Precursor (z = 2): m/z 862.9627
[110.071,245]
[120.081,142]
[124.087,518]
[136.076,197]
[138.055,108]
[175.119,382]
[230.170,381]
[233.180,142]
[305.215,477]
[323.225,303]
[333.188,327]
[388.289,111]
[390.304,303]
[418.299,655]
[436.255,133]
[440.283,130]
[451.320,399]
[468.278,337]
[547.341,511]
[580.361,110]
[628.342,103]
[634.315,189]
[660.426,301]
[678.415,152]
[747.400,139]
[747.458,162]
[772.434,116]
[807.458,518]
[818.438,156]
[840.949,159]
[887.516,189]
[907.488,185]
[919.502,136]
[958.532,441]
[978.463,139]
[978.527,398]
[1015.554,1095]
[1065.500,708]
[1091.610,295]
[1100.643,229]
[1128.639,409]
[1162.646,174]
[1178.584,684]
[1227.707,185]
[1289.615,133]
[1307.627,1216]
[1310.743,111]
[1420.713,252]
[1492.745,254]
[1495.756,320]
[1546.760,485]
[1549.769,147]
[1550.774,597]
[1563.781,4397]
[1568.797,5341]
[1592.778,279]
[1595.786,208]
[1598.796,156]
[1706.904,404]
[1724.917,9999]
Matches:
- (tmtpro)-IEISC(cam)ALATEASR | near certain, 99%
Formula: C66[13C]7H126N18[15N]2O25S
Calculated monoisotopic mass: 1723.9099 Da
Mass error: +0.5 ppm
Cleavages seen: 10 of 12
Protein: Pleckstrin homology domain containing A6 (Plekha6, A0A8I6AI30)
Residues: 1115-1127
Taxon: Rattus norvegicus
Measured neutral mass: 1723.911 Da
Assignments: parent (1724.917), y12 (1307.627), y10 (1065.500), y11 (1178.584), b1 (418.299), b2 (547.341), tag ion (305.215), b6 (978.527), y1 (175.119), y3 (333.188), a1 (390.304), b3 (660.426), b7 (1091.610), y6 (634.315), b5 (907.488), b8 (1162.646), b4 (747.458), y8 (818.438), y7 (747.400), y9 (978.463), y12-H2O (1289.615)

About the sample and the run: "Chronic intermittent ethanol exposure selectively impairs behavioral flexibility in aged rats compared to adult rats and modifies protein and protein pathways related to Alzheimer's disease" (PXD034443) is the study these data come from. Sample organism: Rattus norvegicus. For digestion, trypsin was used. The experiment used Q Exactive HF as its mass spectrometer.